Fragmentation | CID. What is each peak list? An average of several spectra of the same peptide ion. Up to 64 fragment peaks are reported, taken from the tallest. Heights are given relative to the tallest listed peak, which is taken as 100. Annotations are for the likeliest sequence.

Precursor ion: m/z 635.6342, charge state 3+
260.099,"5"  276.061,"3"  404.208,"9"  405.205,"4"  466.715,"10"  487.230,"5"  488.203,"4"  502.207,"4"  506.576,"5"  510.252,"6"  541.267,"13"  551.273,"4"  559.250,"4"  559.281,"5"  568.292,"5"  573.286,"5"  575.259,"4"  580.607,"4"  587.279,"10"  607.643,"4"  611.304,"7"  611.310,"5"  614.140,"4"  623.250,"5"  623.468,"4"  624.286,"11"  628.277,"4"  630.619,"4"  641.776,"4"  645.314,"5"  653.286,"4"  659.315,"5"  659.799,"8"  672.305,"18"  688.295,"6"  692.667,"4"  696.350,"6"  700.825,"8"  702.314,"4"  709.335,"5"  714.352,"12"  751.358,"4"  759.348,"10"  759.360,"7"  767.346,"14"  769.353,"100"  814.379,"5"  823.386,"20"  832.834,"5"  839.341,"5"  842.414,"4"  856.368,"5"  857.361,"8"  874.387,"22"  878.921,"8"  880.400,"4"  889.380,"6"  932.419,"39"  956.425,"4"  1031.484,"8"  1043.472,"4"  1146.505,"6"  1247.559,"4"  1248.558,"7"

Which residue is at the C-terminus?
K, that is, lysine.

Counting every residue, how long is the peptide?
Number of residues: 17.

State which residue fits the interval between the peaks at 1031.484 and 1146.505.
The interval measures 115.021 and matches aspartate (D), residue mass 115.027.

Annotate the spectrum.
y4 (404.208); y5 +H (541.267); y6 +M (672.305); y7 +P (769.353); y8 +Y (932.419); y8^2 (466.715); y9 +V (1031.484); y10 +D (1146.505); y11 +T (1247.559); y11^2 (624.286); y12^2 +A (659.799); y13^2 +V (709.335); y15^2 +LD (823.386); b2 +MQ (260.099); b5 +LDV (587.279); b7 +AT (759.360); b8 +D (874.387); y13-NH3^2 (700.825); y15-H2O^2 (814.379); b8-H2O (856.368); b8-NH3 (857.361); b9-NH3 (956.425); a5 (559.281); internal PMHAGE (623.250); y4 isotope (405.205)

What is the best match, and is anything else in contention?
1. MQLDVATDVYPMHAGEK | 0.99

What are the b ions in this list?
b2, b5, b7 and b8.

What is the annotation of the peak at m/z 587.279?
The ion observed at m/z 587.279 is b5. It represents the first 5 residues (MQLDV), charge 1+.

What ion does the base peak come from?
The signal at m/z 769.353 corresponds to y7, namely the last 7 residues (PMHAGEK), charge 1+.

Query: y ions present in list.
y4, y5, y6, y7, y8, y9, y10, y11, y12, y13 and y15.